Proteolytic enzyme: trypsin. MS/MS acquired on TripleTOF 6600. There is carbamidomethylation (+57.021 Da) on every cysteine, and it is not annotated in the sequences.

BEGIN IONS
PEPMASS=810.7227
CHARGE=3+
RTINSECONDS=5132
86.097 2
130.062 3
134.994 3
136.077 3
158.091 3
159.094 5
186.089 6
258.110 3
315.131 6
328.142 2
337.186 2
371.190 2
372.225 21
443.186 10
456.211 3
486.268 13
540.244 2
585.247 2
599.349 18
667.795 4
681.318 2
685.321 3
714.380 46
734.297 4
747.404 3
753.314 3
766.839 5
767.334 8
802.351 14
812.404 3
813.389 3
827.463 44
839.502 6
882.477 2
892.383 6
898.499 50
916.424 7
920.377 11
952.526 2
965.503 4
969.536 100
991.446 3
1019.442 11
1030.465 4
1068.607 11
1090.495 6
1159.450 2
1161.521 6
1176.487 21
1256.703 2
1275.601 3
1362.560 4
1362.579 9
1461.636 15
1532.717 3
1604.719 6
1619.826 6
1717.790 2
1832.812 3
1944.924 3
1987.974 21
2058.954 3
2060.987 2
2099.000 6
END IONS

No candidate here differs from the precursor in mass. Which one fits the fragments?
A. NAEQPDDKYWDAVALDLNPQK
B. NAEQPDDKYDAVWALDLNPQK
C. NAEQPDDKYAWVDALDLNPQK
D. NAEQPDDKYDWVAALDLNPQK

Best fit: D
Matching the b and y ions to the spectrum gives 18 for A, 17 for B, 16 for C and 21 for D.

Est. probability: 99%
Fragment annotation: Imm-L/I (86.097), Imm-Y (136.077), a2 (158.091), Imm-W (159.094), b2 (186.089), EQ internal (258.110), b3 (315.131), y3 (372.225), b4 (443.186), PDDK internal (456.211), y4 (486.268), b5 (540.244), y5 (599.349), y6 (714.380), PDDKYD internal (734.297), b13++ (766.839), b13++ isotope (767.334), b14++ (802.351), y7 (827.463), y8 (898.499), b16++ (916.424), y9-NH3 (952.526), y9 (969.536), y10 (1068.607), b10-NH3 (1159.450), b10 (1176.487), b11 (1362.560), b12 (1461.636), b17 (1944.924), y17 (1987.974), b18 (2058.954), y18-NH3 (2099.000)